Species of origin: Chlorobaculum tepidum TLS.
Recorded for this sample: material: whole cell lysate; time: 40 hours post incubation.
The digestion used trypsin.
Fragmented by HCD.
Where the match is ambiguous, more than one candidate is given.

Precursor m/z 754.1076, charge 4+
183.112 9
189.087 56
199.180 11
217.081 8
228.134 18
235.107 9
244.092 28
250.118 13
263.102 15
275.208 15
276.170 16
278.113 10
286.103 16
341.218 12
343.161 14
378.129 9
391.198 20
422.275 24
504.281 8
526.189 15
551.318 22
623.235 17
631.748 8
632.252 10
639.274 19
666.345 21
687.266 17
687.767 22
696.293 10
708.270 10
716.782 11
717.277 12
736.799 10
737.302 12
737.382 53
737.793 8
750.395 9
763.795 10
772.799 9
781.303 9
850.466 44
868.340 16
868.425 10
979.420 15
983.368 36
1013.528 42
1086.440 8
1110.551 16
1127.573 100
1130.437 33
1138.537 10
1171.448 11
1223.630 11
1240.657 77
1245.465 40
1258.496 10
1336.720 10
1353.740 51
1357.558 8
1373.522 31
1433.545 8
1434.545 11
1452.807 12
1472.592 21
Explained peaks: 275.208 = y2 +KK; 422.275 = y3 +F; 551.318 = y4 +E; 666.345 = y5 +D; 737.382 = y6 +A; 850.466 = y7 +L; 1013.528 = y8 +Y; 1127.573 = y9 +N; 1240.657 = y10 +I; 1353.740 = y11 +I; 1452.807 = y12 +V; 189.087 = b2 +ST; 1171.448 = b12; 1433.545 = b14 +FD; 717.277 = b14++; 781.303 = b15++ +Q; 1110.551 = y9-NH3; 1223.630 = y10-NH3; 1336.720 = y11-NH3; 286.103 = b3-H2O; 708.270 = b14-H2O++; 772.799 = b15-NH3++; 217.081 = internal TD; 228.134 = internal QV; 235.107 = internal DF-CO; 244.092 = internal DQ; 250.118 = internal NY-CO; 263.102 = internal DF; 276.170 = internal FK; 278.113 = internal NY; 341.218 = internal QVI; 343.161 = internal DQV; 378.129 = internal DDF; 391.198 = internal INY; 504.281 = internal IINY; 1434.545 = b14 isotope
Match: STDGDTHLGGDDFDQVIINYLADEFKK
Estimated probability: 99%
Molecular formula: C132H197N33O48; Monoisotopic mass: 3012.3989 Da; Bond coverage: 14 of 26; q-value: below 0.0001; Protein: Chaperone protein DnaK (dnaK, Q8KEP3); Location: 213-239; Species: Chlorobaculum tepidum